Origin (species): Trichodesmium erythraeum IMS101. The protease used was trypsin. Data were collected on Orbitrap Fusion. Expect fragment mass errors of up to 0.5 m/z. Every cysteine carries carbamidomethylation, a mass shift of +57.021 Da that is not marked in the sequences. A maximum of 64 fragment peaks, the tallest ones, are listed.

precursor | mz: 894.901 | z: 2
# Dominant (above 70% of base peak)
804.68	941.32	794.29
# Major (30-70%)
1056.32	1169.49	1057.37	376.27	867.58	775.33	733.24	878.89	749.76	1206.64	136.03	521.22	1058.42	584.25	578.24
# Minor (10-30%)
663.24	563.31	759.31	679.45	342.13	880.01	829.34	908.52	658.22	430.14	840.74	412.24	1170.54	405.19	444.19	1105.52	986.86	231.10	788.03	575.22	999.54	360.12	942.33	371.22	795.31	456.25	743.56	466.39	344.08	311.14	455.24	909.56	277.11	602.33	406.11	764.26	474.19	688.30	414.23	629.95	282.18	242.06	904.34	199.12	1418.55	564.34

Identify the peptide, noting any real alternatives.
ITEEFLDFSESDNSR [near certain, 99%]

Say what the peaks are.
344.08 -> b3 | 376.27 -> y3 | 455.24 -> b4-H2O | 474.19 -> y4-NH3 | 578.24 -> y5 | 602.33 -> b5-H2O | 733.24 -> b6 | 788.03 -> y13++ | 794.29 -> y7 | 795.31 -> y7 isotope | 829.34 -> y14-H2O++ | 941.32 -> y8 | 942.33 -> y8 isotope | 1056.32 -> y9 | 1169.49 -> y10 | 1170.54 -> y10 isotope

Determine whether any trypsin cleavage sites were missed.
Zero missed sites.